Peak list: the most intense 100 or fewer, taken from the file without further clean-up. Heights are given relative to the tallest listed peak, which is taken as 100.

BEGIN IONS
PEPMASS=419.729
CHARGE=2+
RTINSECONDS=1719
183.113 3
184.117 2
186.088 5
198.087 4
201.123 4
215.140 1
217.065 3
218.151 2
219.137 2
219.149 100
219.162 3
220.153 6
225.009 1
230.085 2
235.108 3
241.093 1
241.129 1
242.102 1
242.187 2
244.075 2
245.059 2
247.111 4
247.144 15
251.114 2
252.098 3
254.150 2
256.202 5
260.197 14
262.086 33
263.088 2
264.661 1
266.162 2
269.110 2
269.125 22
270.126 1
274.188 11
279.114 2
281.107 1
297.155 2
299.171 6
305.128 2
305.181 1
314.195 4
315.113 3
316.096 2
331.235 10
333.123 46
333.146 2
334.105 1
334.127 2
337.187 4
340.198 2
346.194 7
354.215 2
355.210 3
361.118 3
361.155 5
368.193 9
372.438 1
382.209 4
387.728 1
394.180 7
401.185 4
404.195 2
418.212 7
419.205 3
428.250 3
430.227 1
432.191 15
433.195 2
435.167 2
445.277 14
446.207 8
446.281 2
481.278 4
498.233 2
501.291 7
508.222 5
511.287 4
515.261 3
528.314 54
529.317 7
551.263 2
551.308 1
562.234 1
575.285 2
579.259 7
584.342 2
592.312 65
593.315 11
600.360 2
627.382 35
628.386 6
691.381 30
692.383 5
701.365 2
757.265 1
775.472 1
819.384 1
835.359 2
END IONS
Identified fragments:
y2 260.197
y3 331.235
y4 445.277
y5 592.312
y6 691.381
y6^2+ 346.194
b2 247.144
b3 394.180
b4 508.222
b5 579.259
y2-18 242.187
y4-17 428.250
y5-64 528.314
y5-17 575.285
y6-64 627.382
y6-64^2+ 314.195
b5-64 515.261
b5-17 562.234
a2 219.149
a5 551.263
prec-64^2+ 387.728
NA internal 186.088
VM[Oxidation] internal 247.111
M[Oxidation]N internal 262.086
NAI internal 299.171
M[Oxidation]NA internal 333.123
VM[Oxidation]N internal 361.155
VM[Oxidation]NA internal 432.191
M[Oxidation]NAI internal 446.207
a2 M+1 220.153
M[Oxidation]N internal M+1 263.088
M[Oxidation]NA internal M+1 334.127
VM[Oxidation]NA internal M+1 433.195
y4 M+1 446.281
y5-64 M+1 529.317
y5 M+1 593.315
y6-64 M+1 628.386
y6 M+1 692.383
Candidate: FVM[Oxidation]NAIK [0.99]
Modified residues: oxidation on M3 | Molecular formula: C38H63N9O10S | Matched intensity: 75% | Bond coverage: 5 of 6 | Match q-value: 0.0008 | Protein: Uncharacterized protein (CT1940, Q8KB51) | Residues: 300-306 | Measured neutral mass: 837.443 Da

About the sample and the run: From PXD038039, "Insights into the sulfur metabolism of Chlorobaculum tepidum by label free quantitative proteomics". Sampled organism(s): Chlorobaculum tepidum TLS. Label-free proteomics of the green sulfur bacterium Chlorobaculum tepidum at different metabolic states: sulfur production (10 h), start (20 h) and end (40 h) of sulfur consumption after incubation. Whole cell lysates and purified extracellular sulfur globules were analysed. Sample details: material: extracellular sulfur globules; time: 40 hours post incubation. Peptides were generated by digestion with trypsin. The experiment used HCD for fragmentation.